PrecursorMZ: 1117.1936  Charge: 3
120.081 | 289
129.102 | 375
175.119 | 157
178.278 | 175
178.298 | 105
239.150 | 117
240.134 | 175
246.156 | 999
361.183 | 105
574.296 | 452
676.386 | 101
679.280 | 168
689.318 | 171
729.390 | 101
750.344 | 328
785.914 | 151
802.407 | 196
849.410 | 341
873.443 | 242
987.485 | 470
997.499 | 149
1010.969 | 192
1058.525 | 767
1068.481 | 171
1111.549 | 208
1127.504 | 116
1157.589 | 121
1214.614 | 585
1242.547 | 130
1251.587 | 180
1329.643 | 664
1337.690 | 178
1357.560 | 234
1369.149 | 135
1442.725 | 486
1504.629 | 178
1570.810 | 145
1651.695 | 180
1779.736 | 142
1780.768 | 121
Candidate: VGPETEHVYDDDFFQKLDGVANALDNVDAR
How sure: confident
Modifications: none
Elemental formula: C146H217N39O52
Matched intensity: 83%
Protein match: Ubiquitin-like modifier-activating enzyme 1 Y (Uba1y, P31254)
Position in protein: 551-580
Protein's organism: Mus musculus
Measured neutral mass: 3348.559 Da
Order taken from the database: V1-E6, Y9-D10, N26-V27
What each peak is:
- y2, 246.156
- y10, 1058.525
- y13, 1329.643
- y12, 1214.614
- y14, 1442.725
- y9, 987.485
- y5, 574.296
- a2, 129.102
- b8, 849.410
- b7, 750.344
- Imm-F, 120.081
- y8, 873.443
- b12, 1357.560
- y7, 802.407
- b17++, 1010.969
- b14, 1651.695
- b13, 1504.629
- b18++, 1068.481
- y6, 689.318
- b12++, 679.280
- y1, 175.119
- y15++, 785.914
- y15, 1570.810
- b15, 1779.736
- y24++, 1369.149
- y11, 1157.589
- b10, 1127.504
- y3, 361.183

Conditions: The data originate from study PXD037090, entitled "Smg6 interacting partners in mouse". The sample analysed here came from Mus musculus. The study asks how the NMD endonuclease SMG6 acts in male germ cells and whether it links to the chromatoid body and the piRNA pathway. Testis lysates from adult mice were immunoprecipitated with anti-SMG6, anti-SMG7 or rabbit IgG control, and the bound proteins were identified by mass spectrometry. Sample details: material: chromatoid body from testis; genotype: Smg6 germ-cell conditional knockout (Ngn3-Cre); extract: DDX4 immunoprecipitation (chromatoid body isolation). The protease here was trypsin. The instrument was LTQ Orbitrap Elite, and the fragmentation method was HCD.